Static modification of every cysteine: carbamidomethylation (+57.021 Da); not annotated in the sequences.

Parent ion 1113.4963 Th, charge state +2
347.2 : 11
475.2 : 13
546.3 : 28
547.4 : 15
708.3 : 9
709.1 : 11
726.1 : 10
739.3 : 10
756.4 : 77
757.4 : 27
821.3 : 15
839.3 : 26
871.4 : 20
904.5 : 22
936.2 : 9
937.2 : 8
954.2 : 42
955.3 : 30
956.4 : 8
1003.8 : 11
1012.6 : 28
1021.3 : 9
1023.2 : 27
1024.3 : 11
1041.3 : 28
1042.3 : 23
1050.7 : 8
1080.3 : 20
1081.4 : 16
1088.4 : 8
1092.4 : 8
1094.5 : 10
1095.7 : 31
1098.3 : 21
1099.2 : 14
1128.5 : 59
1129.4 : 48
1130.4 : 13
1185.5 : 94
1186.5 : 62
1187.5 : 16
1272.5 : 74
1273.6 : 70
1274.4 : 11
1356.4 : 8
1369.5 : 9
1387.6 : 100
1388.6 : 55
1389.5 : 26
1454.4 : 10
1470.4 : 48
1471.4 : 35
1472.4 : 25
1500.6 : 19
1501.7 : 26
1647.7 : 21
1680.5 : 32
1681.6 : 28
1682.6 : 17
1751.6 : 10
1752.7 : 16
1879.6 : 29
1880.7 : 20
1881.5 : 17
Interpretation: AMTDCFLDSGPCDPIAQSIK, probability 0.99
Calculated mass: 2224.9803 Da | Cleavages seen: 13 of 19 | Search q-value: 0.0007 | Protein: Chemosensory protein 19 (A0A5B8GTG9) | Location: 42-61 | Observed mass: 2224.978 Da
Peaks accounted for:
y13	1387.6
y11	1185.5
y7	756.4
y12	1272.5
y12 isotope	1273.6
y11 isotope	1186.5
y10	1128.5
y13 isotope	1388.6
b13	1470.4
y10 isotope	1129.4
b8	954.2
b13 isotope	1471.4
b15	1680.5
b8 isotope	955.3
b17	1879.6
y18++	1012.6
b9	1041.3
y5	546.3
b15 isotope	1681.6
y7 isotope	757.4
b7	839.3
b9 isotope	1042.3
y16++	904.5
b10	1098.3
y15	1647.7
y8	871.4
b17 isotope	1880.7
b10-H2O	1080.3
y14	1500.6
b10-H2O isotope	1081.4
b7-H2O	821.3
b10 isotope	1099.2
y4	475.2
y3	347.2
b16	1751.6
y7-NH3	739.3
b6	726.1
b6-H2O	708.3
b8-H2O	936.2
y13-H2O	1369.5

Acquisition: Sample source (organism): Pieris rapae rapae. Enzymatic digestion was performed using trypsin. Precursors were fragmented using CID; instrument: Orbitrap Fusion Lumos. MS2 resolution: low (0.5 m/z tolerance).